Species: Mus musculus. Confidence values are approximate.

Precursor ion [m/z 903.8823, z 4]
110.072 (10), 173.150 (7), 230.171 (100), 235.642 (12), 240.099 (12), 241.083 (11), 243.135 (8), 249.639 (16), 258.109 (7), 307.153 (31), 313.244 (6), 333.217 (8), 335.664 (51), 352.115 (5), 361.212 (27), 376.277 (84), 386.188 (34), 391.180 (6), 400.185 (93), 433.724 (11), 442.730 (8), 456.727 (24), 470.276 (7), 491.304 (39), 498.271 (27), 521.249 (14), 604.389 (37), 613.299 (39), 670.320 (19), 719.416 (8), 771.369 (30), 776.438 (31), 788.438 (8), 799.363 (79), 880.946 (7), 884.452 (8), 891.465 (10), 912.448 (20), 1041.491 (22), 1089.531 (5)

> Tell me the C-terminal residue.
Lysine, K.

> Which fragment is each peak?
376.277 y1 +K(tmt), 491.304 y2 +D, 604.389 y3 +L, 719.416 y4 +D, 776.438 y5 +G, 891.465 y6 +D, 361.212 b1 +(tmt)-M, 498.271 b2 +H, 249.639 b2 2+, 613.299 b3 +D, 307.153 b3 2+, 670.320 b4 +G, 335.664 b4 2+, 799.363 b5 +E, 400.185 b5 2+, 912.448 b6 +L, 456.727 b6 2+, 1041.491 b7 +E, 521.249 b7 2+, 1089.531 y8-H3PO4, 391.180 b5-H2O 2+, 333.217 a1, 470.276 a2, 771.369 a5, 884.452 a6, 240.099 int. EQ-H2O, 243.135 int. EL, 258.109 int. EQ, 110.072 Imm-H, 230.171 intact tag

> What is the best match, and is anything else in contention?
1. (tmt)-MHDGELEQEEDDEK(tmt)S(ph)DS(ph)EDGDLDK(tmt)	near certain

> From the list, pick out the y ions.
y1, y2, y3, y4, y5 and y6.

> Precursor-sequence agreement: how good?
m/z (calc) = 903.8821; error = +0.2 ppm.

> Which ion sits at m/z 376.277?
It is y1 at m/z 376.277: the last residue (K), charge 1+.